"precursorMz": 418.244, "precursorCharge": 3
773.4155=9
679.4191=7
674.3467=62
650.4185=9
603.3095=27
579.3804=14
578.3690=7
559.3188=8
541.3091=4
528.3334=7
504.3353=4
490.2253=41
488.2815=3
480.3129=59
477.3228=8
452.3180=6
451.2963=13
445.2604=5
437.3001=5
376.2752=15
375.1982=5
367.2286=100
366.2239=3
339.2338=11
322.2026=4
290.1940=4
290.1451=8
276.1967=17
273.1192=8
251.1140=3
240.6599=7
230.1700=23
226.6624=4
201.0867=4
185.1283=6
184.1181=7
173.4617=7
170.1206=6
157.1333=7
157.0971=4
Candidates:
* (tmt)-HLVALAERD [99%]
Modifications: a TMT 6/10/11-plex tag on the N-terminus | Calculated monoisotopic mass: 1251.7138 Da | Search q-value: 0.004 | Species: Homo sapiens | Specificity: one end was not made by the enzyme
Interpreted peaks:
773.4155=9 [y7]
679.4191=7 [none]
674.3467=62 [y6]
650.4185=9 [b4]
603.3095=27 [y5]
579.3804=14 [b3]
578.3690=7 [none]
559.3188=8 [none]
541.3091=4 [none]
528.3334=7 [none]
504.3353=4 [none]
490.2253=41 [y4]
488.2815=3 [none]
480.3129=59 [b2]
477.3228=8 [none]
452.3180=6 [a2]
451.2963=13 [none]
445.2604=5 [none]
437.3001=5 [none]
376.2752=15 [none]
375.1982=5 [none]
367.2286=100 [b1]
366.2239=3 [none]
339.2338=11 [a1]
322.2026=4 [none]
290.1940=4 [b3^2]
290.1451=8 [y2]
276.1967=17 [none]
273.1192=8 [y2-NH3]
251.1140=3 [none]
240.6599=7 [b2^2]
230.1700=23 [cleaved tag]
226.6624=4 [none]
201.0867=4 [internal-AE]
185.1283=6 [internal-AL]
184.1181=7 [b1^2]
173.4617=7 [none]
170.1206=6 [none]
157.1333=7 [internal-AL-CO]
157.0971=4 [none]

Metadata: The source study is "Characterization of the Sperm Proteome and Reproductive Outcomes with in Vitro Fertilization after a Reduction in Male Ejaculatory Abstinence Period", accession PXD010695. The material is from Homo sapiens. Recorded for this sample: material: sperm from semen; clinical group: normal. Enzyme: trypsin. Spectra were recorded on Orbitrap Fusion using HCD fragmentation.